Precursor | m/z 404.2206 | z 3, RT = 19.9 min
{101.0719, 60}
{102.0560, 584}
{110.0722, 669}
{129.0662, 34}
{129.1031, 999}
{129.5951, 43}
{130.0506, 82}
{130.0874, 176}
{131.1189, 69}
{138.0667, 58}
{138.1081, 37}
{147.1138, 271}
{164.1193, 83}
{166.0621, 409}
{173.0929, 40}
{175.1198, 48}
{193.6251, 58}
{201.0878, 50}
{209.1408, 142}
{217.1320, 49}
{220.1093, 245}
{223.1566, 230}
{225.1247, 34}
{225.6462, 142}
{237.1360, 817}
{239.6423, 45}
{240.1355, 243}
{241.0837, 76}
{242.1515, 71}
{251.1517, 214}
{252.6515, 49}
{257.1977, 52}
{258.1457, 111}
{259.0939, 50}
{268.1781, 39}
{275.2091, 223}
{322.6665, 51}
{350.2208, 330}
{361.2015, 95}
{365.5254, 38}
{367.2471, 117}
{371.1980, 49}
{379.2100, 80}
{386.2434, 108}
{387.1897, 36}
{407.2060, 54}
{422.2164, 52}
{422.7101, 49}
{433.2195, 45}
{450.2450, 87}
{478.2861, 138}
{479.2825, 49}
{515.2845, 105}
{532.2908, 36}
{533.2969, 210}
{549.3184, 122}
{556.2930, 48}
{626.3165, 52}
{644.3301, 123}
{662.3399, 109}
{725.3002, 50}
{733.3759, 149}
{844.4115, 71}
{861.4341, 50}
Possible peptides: {"VHIQAEEEKK": "99%"}
Elemental formula: C52H87N15O18
Matched intensity: 76%
Bond coverage: 8 of 9
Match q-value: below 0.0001
Source protein: Acetyl-CoA carboxylase (ACC1, A0A1D8PRR7)
Location: 629-638
Precursor neutral mass: 1209.640 Da
Residues the ladder does not order: none
Assigned peaks:
y(1)-H2O	129.1031
b(2)	237.1360
imm(H)	110.0722
imm(E)	102.0560
b(3)	350.2208
y(1)	147.1138
internal-HI-CO	223.1566
y(2)	275.2091
internal-HI	251.1517
y(4)	533.2969
y(1)-NH3	130.0874
y(6)	733.3759
a(2)	209.1408
y(5)-H2O	644.3301
b(5)	549.3184
y(4)-H2O^2+	258.1457
y(5)	662.3399
y(3)-H2O	386.2434
y(4)-H2O	515.2845
internal-HIQA	450.2450
internal-HIQ	379.2100
internal-EE-H2O	241.0837
y(7)-NH3	844.4115
internal-IQ	242.1515
imm(Q)	101.0719
y(3)-H2O^2+	193.6251
y(7)-H2O^2+	422.2164
y(2)-H2O	257.1977
y(5)-H2O^2+	322.6665
internal-EE	259.0939
internal-AE	201.0878
y(7)	861.4341
y(7)-NH3^2+	422.7101
y(9)^3+	371.1980
y(9)^2+	556.2930
b(4)^2+	239.6423
y(2)-NH3^2+	129.5951
internal-AE-CO	173.0929
y(2)^2+	138.1081
internal-EEK	387.1897
b(5)-NH3	532.2908

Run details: Sampled organism(s): Candida albicans. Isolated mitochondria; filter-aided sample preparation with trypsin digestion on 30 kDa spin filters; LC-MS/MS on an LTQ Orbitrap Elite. The peptides result from digestion with trypsin. Acquisition: HCD on LTQ Orbitrap Elite.